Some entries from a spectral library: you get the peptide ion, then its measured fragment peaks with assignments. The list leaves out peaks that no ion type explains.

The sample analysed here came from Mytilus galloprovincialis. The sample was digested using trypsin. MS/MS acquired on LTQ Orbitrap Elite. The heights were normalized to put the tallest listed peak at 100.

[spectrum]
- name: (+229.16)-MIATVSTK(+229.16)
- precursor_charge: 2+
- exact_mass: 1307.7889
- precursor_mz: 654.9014
# m/e|int|assignment
1308.790|19|p
948.594|18|y7
835.508|38|y6
832.479|13|b6
764.473|28|y5
745.450|15|b5
727.434|5|b5-H2O
663.424|22|y4
646.380|36|b4
564.355|46|y3
545.332|30|b3
477.323|8|y2
474.294|20|b2
446.300|14|a2
376.276|30|y1
361.211|49|b1
333.216|25|a1
230.170|100|tag ion
Conf.: 99%

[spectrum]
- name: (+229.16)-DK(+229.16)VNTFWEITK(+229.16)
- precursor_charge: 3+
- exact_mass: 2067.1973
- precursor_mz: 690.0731
# m/e|int|assignment
1478.788|10|b8
1163.690|9|b6
1052.591|12|y6
1016.612|19|b5
988.619|9|a5
915.566|15|b4
905.531|54|y5
801.526|10|b3
719.449|65|y4
701.440|11|y4-H2O
590.408|60|y3
477.324|83|y2
376.276|43|y1
345.197|15|b1
230.170|100|tag ion
159.092|37|imm. W
120.081|19|imm. F
Conf.: 99%

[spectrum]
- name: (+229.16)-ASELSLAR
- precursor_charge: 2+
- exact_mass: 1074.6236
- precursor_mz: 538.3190
# m/e|int|assignment
830.481|19|b6
812.470|13|b6-H2O
802.486|9|a6
775.428|23|y7
717.396|100|b5
699.385|36|b5-H2O
688.397|11|y6
630.365|51|b4
602.369|7|a4
559.353|32|y5
517.281|57|b3
489.287|8|a3
446.269|5|y4
301.207|6|b1
273.212|10|a1
246.156|6|y2
230.169|34|tag ion
229.129|12|y2-NH3
175.118|58|y1
158.092|15|y1-NH3
112.087|5|imm. R-NH3
Conf.: 99%

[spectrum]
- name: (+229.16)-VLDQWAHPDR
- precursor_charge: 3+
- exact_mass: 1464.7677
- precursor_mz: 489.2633
# m/e|int|assignment
942.527|7|b6
871.487|12|b5
843.493|14|a5
781.373|8|y6
685.409|67|b4
668.381|7|b4-NH3
657.414|22|a4
595.294|34|y5
557.350|100|b3
524.257|28|y4
507.231|5|y4-NH3
442.323|17|b2
387.199|67|y3
370.172|22|y3-NH3
329.239|26|b1
301.243|12|a1
290.146|5|y2
273.120|8|y2-NH3
230.170|29|tag ion
213.087|5|internal PD
209.104|7|internal AH
175.119|53|y1
159.092|74|imm. W
110.071|67|imm. H
101.071|6|imm. Q
Conf.: 99%